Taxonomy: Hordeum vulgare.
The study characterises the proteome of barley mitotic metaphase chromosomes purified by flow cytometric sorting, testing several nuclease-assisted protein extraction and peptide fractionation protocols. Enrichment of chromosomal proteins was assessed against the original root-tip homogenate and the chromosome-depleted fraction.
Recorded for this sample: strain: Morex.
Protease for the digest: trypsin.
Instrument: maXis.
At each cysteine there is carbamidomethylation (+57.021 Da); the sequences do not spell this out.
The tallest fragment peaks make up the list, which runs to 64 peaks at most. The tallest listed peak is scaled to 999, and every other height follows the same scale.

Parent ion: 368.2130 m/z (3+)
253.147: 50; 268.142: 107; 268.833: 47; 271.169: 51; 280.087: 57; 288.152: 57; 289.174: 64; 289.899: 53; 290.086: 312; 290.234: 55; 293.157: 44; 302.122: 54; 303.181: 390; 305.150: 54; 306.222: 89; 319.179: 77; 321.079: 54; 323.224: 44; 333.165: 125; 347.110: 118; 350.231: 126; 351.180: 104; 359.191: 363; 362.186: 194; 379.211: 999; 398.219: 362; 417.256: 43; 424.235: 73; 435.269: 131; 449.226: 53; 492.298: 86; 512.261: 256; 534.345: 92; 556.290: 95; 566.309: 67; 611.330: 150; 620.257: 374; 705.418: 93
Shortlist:
  FLHNVLFGR [95%]
Mods: none
Molecular formula: C53H79N15O11
Intensity explained: 40%
Cleavages seen: 4 of 8
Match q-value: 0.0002
Taxon: Hordeum vulgare
Measured neutral mass: 1101.617 Da
Stretches of unproven order: F1-H3, F7-R9
Explained peaks:
253.147: 50 = ?; 268.142: 107 = ?; 268.833: 47 = ?; 271.169: 51 = ?; 280.087: 57 = ?; 288.152: 57 = ?; 289.174: 64 = ?; 289.899: 53 = ?; 290.086: 312 = ?; 290.234: 55 = ?; 293.157: 44 = ?; 302.122: 54 = ?; 303.181: 390 = ?; 305.150: 54 = ?; 306.222: 89 = ?; 319.179: 77 = ?; 321.079: 54 = ?; 323.224: 44 = ?; 333.165: 125 = ?; 347.110: 118 = ?; 350.231: 126 = ?; 351.180: 104 = internal-HNV; 359.191: 363 = ?; 362.186: 194 = y3-NH3; 379.211: 999 = y3; 398.219: 362 = b3; 417.256: 43 = ?; 424.235: 73 = ?; 435.269: 131 = ?; 449.226: 53 = ?; 492.298: 86 = y4; 512.261: 256 = b4; 534.345: 92 = ?; 556.290: 95 = ?; 566.309: 67 = ?; 611.330: 150 = b5; 620.257: 374 = ?; 705.418: 93 = y6